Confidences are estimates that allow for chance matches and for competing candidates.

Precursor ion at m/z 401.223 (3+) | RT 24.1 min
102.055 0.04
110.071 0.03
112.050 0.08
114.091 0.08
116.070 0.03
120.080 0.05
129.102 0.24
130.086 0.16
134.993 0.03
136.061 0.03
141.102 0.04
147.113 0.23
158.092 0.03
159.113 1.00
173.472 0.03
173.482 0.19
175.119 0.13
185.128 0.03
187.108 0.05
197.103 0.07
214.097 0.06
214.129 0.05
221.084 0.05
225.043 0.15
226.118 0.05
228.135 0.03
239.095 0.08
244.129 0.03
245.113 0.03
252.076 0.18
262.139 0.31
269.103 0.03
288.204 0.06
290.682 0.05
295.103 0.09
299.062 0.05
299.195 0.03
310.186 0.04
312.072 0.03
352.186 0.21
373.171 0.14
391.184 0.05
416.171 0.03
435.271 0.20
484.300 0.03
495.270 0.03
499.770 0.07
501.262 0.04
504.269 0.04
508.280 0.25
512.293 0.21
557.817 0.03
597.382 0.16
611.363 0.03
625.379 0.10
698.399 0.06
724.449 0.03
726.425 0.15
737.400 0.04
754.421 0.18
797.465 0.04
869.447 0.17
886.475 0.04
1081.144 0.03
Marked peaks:
mz,ion
147.113,y1 +K
262.139,y2 +D
391.184,y3 +E
504.269,y4 +L
508.280,y9²⁺
557.817,y10²⁺ +V
187.108,b2 +SV
244.129,b3 +G
698.399,b7
129.102,y1-H2O
130.086,y1-NH3
245.113,y2-NH3
373.171,y3-H2O
499.770,y9-NH3²⁺
226.118,b3-H2O
159.113,a2
102.055,imm E
Suggested sequence: SVGRLANLEDK - secure, 99%
Modifications: none; Chemical formula: C50H88N16O18; Theoretical neutral mass: 1200.6463 Da; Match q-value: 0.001; Protein: Glutamine--fructose-6-phosphate aminotransferase [isomerizing] (glmS, T0BZX0); Location: 47-57; Taxon: Alicyclobacillus acidoterrestris; Precursor neutral mass: 1200.647 Da; Order not fixed by the main ion series: R4-N7

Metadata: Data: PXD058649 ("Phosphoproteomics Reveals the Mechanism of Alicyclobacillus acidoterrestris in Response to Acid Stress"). Organism(s): Alicyclobacillus acidoterrestris. The study asks how the juice-spoilage bacterium Alicyclobacillus acidoterrestris responds to acid stress at the level of protein phosphorylation. Log-phase cells were moved into medium at pH 2.0, 2.5, 3.0 or 4.0 (control) for 20 or 60 minutes and analysed by quantitative phosphoproteomics. Cells ground in liquid nitrogen, lysed in urea buffer, TCA precipitated, trypsin digested, reduced and alkylated; phosphopeptides enriched; LC-MS/MS on Q Exactive HF. Sample details: material: cells; medium: AAM medium. The protease here was trypsin. Acquisition: HCD on Q Exactive HF.